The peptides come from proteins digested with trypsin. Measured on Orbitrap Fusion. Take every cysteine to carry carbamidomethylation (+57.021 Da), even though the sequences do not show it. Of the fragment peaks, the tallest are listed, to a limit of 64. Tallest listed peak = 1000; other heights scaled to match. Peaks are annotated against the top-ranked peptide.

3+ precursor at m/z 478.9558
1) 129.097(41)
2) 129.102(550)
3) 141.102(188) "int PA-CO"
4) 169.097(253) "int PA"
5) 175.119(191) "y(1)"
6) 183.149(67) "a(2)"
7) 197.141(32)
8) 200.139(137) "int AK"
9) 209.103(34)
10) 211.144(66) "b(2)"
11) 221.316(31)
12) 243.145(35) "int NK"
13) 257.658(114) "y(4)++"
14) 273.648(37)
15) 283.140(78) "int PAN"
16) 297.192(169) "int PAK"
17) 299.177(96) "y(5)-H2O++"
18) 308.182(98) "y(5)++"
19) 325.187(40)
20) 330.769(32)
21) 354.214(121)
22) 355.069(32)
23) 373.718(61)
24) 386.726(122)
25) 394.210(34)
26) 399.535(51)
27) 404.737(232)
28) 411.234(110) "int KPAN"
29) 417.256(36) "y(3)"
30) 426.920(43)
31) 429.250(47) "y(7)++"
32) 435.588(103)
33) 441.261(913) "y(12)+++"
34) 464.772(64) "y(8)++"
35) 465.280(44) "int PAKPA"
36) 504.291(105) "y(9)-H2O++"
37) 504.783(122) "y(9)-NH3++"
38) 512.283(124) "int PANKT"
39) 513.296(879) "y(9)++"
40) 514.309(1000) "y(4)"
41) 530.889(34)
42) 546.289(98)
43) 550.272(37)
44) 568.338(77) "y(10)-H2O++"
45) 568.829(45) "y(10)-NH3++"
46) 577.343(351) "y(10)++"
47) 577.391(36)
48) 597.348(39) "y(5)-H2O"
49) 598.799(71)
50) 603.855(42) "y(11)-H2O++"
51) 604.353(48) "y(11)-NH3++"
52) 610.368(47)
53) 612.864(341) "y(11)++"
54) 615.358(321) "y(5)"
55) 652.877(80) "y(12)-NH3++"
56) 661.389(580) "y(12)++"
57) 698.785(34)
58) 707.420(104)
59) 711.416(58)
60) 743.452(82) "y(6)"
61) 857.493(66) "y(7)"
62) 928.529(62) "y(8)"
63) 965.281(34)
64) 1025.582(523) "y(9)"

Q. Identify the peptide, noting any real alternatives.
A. IPAKPANKTPNKR
ID confidence: very strong